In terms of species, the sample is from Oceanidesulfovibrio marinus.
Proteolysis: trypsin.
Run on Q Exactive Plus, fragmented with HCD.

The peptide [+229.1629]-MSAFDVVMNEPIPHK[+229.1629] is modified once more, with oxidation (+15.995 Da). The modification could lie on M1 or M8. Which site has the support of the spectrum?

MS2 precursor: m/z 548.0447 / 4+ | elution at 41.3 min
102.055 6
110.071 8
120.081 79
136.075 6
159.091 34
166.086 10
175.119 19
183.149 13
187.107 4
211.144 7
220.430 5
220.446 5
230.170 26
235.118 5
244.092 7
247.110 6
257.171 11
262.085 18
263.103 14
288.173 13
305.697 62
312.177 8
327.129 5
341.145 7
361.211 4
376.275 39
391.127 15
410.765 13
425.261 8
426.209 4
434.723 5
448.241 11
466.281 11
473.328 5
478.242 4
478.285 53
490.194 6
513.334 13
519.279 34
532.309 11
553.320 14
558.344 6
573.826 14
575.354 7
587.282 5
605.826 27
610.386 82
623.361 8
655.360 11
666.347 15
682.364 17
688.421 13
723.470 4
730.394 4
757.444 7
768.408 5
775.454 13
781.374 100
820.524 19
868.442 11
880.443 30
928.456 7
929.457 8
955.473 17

Localization to M8 is in line with b3 at 519.279, b5 at 781.374 and b6 at 880.443; localization to M1 is not. The site of modification is M8; the peptide is [+229.1629]-MSAFDVVM[+15.9949]NEPIPHK[+229.1629].

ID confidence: high
Explained peaks: {"781.374": "b5", "610.386": "y3", "120.081": "imm. F", "305.697": "y3²⁺", "376.275": "y1", "519.279": "b3", "880.443": "b6", "605.826": "y8²⁺", "230.170": "cleaved tag", "820.524": "y5", "262.085": "int M[+15.9949]N", "666.347": "b4", "391.127": "int M[+15.9949]NE", "263.103": "int FD", "573.826": "y8-CH4SO²⁺", "183.149": "int PI-CO", "410.765": "y5²⁺", "513.334": "y2", "466.281": "y6-H2O²⁺", "532.309": "y7²⁺", "448.241": "b2", "655.360": "y9²⁺", "257.171": "y2²⁺", "110.071": "imm. H", "623.361": "y9-CH4SO²⁺", "211.144": "int PI", "341.145": "int NEP", "244.092": "int NE", "102.055": "imm. E", "247.110": "int VM[+15.9949]", "490.194": "int VM[+15.9949]NE", "235.118": "int PH", "361.211": "b1", "723.470": "y4"}
Looks chimeric with: [+229.1629]-TFPISWEQLHR (3+), giving y1 175.119, y2 312.177, y3 425.261, b2 478.285, y4 553.320, y5 682.364, b4 688.421, b5 775.454, y6 868.442, y7 955.473